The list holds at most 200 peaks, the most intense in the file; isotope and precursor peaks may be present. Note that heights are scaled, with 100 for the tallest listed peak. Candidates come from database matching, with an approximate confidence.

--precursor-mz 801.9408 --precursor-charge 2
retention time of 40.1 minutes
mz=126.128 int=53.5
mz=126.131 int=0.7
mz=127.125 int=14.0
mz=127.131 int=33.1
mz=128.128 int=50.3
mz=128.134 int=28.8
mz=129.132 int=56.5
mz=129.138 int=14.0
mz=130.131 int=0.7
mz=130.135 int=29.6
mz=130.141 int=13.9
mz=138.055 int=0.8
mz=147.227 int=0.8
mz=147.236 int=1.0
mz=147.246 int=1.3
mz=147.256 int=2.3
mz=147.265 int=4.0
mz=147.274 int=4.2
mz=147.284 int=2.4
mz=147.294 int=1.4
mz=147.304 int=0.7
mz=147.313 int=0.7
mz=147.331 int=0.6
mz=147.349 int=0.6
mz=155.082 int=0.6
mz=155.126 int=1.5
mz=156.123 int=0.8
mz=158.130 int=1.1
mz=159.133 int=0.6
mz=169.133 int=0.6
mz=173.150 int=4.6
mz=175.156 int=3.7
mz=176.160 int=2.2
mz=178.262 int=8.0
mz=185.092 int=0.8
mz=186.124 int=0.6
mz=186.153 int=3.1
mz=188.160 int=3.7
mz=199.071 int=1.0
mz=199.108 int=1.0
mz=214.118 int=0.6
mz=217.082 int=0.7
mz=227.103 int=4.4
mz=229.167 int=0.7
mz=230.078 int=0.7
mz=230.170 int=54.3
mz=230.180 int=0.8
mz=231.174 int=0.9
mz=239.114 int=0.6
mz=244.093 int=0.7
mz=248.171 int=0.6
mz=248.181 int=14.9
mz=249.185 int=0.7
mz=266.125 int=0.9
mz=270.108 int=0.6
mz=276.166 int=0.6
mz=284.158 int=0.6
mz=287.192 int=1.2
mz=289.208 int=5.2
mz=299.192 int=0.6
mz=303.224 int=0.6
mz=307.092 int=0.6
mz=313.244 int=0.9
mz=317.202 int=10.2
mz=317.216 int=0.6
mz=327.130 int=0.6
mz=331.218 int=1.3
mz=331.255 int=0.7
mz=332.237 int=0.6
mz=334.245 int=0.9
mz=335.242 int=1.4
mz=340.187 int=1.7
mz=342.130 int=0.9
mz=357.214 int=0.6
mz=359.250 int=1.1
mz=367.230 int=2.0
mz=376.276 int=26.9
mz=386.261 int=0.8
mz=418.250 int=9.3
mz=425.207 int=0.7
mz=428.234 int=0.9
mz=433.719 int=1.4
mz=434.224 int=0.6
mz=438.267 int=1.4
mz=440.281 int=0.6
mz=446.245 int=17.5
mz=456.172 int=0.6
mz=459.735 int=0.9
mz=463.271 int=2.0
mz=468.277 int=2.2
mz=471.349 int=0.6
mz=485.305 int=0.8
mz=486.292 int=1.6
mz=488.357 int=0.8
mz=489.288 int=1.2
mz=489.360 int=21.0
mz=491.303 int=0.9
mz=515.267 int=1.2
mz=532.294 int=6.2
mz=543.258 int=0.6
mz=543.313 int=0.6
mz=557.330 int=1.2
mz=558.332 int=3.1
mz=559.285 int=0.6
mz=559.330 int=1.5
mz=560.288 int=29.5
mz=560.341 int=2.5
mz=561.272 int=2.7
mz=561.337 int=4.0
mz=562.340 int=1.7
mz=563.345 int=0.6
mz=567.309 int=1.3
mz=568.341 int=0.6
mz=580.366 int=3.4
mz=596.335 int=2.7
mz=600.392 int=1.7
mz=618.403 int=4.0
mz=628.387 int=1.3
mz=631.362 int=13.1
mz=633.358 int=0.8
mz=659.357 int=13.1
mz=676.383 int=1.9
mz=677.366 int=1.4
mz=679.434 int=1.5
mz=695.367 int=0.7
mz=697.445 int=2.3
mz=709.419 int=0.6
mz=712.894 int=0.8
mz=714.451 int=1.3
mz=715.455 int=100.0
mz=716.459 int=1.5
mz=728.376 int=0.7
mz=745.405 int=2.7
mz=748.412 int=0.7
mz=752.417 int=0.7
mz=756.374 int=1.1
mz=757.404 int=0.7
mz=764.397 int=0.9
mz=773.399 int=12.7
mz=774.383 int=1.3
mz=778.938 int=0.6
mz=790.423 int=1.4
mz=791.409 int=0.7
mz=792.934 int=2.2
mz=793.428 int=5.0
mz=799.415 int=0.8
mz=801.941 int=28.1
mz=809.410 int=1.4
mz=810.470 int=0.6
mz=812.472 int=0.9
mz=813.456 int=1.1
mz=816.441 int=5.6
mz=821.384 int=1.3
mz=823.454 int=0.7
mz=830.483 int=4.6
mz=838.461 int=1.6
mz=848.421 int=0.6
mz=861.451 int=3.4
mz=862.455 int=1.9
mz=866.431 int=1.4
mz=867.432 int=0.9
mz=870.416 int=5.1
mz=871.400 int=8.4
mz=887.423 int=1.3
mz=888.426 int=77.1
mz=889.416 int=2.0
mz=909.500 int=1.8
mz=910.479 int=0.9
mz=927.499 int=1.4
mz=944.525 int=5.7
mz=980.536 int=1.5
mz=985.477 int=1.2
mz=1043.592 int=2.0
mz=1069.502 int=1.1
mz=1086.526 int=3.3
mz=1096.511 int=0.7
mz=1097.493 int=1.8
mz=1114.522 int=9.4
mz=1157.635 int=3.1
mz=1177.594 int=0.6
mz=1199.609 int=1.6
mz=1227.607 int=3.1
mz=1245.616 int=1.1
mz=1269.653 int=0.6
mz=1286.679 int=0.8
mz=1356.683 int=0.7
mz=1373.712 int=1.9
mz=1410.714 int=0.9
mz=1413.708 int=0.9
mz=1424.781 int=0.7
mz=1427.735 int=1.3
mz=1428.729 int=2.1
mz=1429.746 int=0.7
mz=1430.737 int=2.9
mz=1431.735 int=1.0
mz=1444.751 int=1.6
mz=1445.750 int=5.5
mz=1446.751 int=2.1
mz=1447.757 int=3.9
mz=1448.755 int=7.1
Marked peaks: 376.276 = y1; 489.360 = y2; 618.403 = y3; 715.455 = y4; 830.483 = y5; 944.525 = y6; 1043.592 = y7; 1157.635 = y8; 1286.679 = y9; 317.202 = b1; 446.245 = b2; 560.288 = b3; 659.357 = b4; 773.399 = b5; 888.426 = b6; 985.477 = b7; 1114.522 = b8; 1227.607 = b9; 359.250 = y1-NH3; 471.349 = y2-H2O; 600.392 = y3-H2O; 697.445 = y4-H2O; 812.472 = y5-H2O; 813.456 = y5-NH3; 927.499 = y6-NH3; 1269.653 = y9-NH3; 428.234 = b2-H2O; 543.258 = b3-NH3; 756.374 = b5-NH3; 870.416 = b6-H2O; 871.400 = b6-NH3; 1096.511 = b8-H2O; 1097.493 = b8-NH3; 289.208 = a1; 418.250 = a2; 532.294 = a3; 631.362 = a4; 745.405 = a5; 1086.526 = a8; 1199.609 = a9; 792.934 = parent-H2O++; 793.428 = parent-NH3++; 801.941 = parent++; 186.124 = int NV-CO; 199.108 = int PE-CO; 214.118 = int NV; 227.103 = int PE; 230.078 = int ND; 244.093 = int EN; 327.130 = int NDP; 340.187 = int PEL; 342.130 = int DPE; 456.172 = int NDPE; 230.170 = intact tag; 126.128 = reporter ion; 126.131 = reporter ion; 127.125 = reporter ion; 127.131 = reporter ion; 128.128 = reporter ion; 128.134 = reporter ion; 129.132 = reporter ion; 129.138 = reporter ion; 130.131 = reporter ion; 130.135 = reporter ion; 130.141 = reporter ion; 231.174 = intact tag 13C; 716.459 = y4 13C
Peptide call: (tmt)-SENVNDPELK(tmt)
P(correct): 0.99
Modified residues: a TMT 6/10/11-plex tag on the N-terminus and a TMT 6/10/11-plex tag on K10
Matched intensity: 79%
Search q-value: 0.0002
Measured neutral mass: 1601.867 Da
Order taken from the database: none

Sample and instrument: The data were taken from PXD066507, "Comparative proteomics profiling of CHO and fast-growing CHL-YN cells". The origin of the sample is Cricetulus griseus. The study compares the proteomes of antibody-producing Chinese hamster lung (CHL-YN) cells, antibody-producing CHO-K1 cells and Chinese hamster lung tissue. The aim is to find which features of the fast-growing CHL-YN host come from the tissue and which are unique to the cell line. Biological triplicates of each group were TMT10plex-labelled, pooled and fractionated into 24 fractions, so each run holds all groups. Experimental condition: tmt channels: CHO-K1-IgG cells, CHL-YN-IgG cells, lung tissue (triplicates); fraction: 12. Proteins were digested with trypsin. Instrument: Orbitrap Fusion Lumos; fragmentation: HCD.